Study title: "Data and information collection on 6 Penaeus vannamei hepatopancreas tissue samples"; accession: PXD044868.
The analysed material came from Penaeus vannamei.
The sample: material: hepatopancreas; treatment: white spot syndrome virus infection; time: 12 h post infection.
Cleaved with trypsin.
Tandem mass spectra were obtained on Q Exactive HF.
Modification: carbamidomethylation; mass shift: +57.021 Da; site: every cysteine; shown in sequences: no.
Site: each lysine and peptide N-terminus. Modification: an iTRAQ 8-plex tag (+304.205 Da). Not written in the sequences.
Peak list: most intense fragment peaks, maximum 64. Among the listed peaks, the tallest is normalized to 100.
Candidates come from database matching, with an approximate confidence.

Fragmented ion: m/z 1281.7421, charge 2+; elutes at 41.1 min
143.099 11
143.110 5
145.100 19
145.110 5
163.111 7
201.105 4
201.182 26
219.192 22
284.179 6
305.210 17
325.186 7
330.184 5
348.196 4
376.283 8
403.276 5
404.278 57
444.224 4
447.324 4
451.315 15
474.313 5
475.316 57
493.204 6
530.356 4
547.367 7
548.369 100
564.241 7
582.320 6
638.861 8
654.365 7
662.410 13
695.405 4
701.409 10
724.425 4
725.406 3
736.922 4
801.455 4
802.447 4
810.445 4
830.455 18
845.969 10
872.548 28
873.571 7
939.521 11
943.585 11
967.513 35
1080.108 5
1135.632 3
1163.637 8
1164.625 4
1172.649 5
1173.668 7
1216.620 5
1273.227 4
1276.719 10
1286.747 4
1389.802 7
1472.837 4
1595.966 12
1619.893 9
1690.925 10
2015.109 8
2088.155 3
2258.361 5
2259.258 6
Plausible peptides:
1. VAPEEHPVLLTEAPLNPK (0.99)
PTMs: only the fixed ones
Precursor mass error: +0.7 ppm
Order taken from the database: P3-E4, P7-V8, T11-E12, P14-L15
Ion assignments: y1 +K 451.315; y2 +P 548.369; y3 +N 662.410; y5 +PL 872.548; y6 +A 943.585; y8 +TE 1173.668; y9 +L 1286.747; y12 +PVL 1595.966; y16 2088.155; y17²⁺ +A 1080.108; b1 +V 404.278; b2 +A 475.316; b4 +PE 701.409; b5 +E 830.455; b6 +H 967.513; b8 +PV 1163.637; b9 +L 1276.719; b9²⁺ 638.861; b10 +L 1389.802; b10²⁺ 695.405; b12 +TE 1619.893; b12²⁺ 810.445; b13 +A 1690.925; b13²⁺ 845.969; b16 +PLN 2015.109; y2-H2O 530.356; b11-H2O 1472.837; b11-H2O²⁺ 736.922; a1 376.283; a2 447.324; a6 939.521; a8 1135.632; prec-NH3²⁺ 1273.227; int(PLN) 325.186; int(PEEH) 493.204; tag ion 305.210